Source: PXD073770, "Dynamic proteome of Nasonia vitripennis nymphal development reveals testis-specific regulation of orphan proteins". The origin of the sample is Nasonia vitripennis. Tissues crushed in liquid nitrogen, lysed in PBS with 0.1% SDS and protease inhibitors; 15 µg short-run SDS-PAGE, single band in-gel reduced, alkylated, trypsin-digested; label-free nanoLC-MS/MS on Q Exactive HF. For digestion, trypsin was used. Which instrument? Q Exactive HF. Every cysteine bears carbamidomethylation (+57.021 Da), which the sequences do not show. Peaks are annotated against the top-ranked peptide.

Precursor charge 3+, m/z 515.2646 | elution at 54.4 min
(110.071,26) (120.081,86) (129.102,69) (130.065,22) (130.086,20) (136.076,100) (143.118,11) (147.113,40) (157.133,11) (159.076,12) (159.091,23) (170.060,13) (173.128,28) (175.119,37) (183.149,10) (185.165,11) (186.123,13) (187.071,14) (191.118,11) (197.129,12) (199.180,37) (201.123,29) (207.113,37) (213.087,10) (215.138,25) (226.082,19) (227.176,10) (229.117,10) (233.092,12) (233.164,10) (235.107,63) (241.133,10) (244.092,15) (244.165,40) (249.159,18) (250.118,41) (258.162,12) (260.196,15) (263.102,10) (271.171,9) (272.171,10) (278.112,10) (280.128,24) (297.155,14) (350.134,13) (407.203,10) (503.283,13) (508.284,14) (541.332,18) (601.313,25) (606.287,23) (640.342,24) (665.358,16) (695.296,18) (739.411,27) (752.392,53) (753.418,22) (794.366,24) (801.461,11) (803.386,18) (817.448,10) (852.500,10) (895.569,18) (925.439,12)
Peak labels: [(147.11, "y1"), (260.20, "y2"), (503.28, "y4"), (640.34, "y5"), (739.41, "y6"), (852.50, "y7"), (508.28, "y8²⁺"), (601.31, "y10²⁺"), (244.09, "b2"), (129.10, "y1-H2O"), (130.09, "y1-NH3"), (226.08, "b2-H2O"), (350.13, "internal-GEY"), (110.07, "imm H"), (136.08, "imm Y")]
Matches: {"ENVGEYLVHNELK": "99%"}
Elemental formula: C68H106N18O23; Theoretical neutral mass: 1542.7678 Da; Precursor mass error: +2.7 ppm; Explained intensity: 30%; Protein's organism: Nasonia vitripennis; Order taken from the database: E1-N2, G4-E5, N10-E11